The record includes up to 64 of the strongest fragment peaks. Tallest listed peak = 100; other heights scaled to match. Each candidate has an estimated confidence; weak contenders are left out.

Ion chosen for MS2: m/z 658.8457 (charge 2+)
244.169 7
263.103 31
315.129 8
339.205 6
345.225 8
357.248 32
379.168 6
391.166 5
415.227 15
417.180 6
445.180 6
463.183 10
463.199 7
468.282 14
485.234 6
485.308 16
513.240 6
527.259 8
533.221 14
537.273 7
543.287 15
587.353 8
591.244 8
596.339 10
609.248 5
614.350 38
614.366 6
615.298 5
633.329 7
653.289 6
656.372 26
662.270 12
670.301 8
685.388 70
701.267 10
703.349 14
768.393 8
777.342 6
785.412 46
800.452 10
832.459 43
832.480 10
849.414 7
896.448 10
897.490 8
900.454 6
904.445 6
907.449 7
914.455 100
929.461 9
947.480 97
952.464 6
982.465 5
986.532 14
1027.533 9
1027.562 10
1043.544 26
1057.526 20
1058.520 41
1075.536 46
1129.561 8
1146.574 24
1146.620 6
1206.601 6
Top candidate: GLAQDFAEQPIK (99%)
Modified residues: none
Chemical formula: C59H93N15O19
Precursor mass error: -0.3 ppm
Bond coverage: 8 of 11
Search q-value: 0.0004
Precursor neutral mass: 1315.677 Da
Peak annotations: y3+ +PIK (357.248); y4+ +Q (485.308); y5+ +E (614.350); y6+ +A (685.388); y7+ +F (832.459); y8+ +D (947.480); y9+ +Q (1075.536); y10+ +A (1146.574); b5+ (485.234); b7+ +FA (703.349); y4-NH3+ (468.282); y5-H2O+ (596.339); y8-H2O+ (929.461); y9-H2O+ (1057.526); y9-NH3+ (1058.520); y10-NH3+ (1129.561); int. DF (263.103); int. AQD (315.129); int. QPI (339.205); int. DFAE (463.183)

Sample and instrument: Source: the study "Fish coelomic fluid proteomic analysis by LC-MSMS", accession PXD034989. Enzyme used for proteolysis: trypsin. Run on timsTOF Pro.